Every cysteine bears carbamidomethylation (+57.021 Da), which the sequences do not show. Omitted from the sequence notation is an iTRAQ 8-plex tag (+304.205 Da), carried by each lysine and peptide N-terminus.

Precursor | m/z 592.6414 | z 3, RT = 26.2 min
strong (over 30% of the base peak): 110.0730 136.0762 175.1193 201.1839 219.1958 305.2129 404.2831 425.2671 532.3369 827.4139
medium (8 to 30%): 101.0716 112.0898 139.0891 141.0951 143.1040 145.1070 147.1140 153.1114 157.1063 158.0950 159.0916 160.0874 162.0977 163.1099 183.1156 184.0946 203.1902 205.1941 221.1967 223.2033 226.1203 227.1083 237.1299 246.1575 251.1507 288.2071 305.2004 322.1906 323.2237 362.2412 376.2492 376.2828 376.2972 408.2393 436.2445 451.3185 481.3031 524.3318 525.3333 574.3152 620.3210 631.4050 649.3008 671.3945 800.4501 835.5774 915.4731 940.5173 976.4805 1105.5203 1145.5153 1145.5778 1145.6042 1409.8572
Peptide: VQVDDDEFVHIR
Est. probability: 0.99
Other contenders: none found
Modifications: only the fixed ones
Molecular formula: C71[13C]7H122N21[15N]O25
Monoisotopic mass: 1774.9157 Da
Backbone bonds with an ion: 10 of 11
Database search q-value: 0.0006
From protein: Cystatin domain-containing protein (CSTB, A0ABI7XP06)
Species: Felis catus
Neutral mass: 1774.902 Da
Residues the ladder does not order: none
Peak labels: 404.2831 [b1] | 110.0730 [immonium H] | 305.2129 [whole tag] | 175.1193 [y1] | 532.3369 [b2] | 425.2671 [y3] | 976.4805 [b6] | 288.2071 [y2] | 158.0950 [y1-NH3] | 376.2828 [a1] | 915.4731 [y7] | 800.4501 [y6] | 1105.5203 [b7] | 524.3318 [y4] | 671.3945 [y5] | 408.2393 [y3-NH3] | 631.4050 [b3] | 101.0716 [immonium Q] | 1145.5153 [y9]

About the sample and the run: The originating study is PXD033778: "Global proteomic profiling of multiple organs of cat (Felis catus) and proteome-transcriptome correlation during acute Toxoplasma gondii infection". Organism(s): Felis catus. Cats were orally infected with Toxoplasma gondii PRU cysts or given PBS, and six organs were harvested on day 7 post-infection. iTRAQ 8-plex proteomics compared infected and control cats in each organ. Conditions of this sample: time: 7 days post-infection. Digest: trypsin. Tandem mass spectra were obtained on TripleTOF 5600.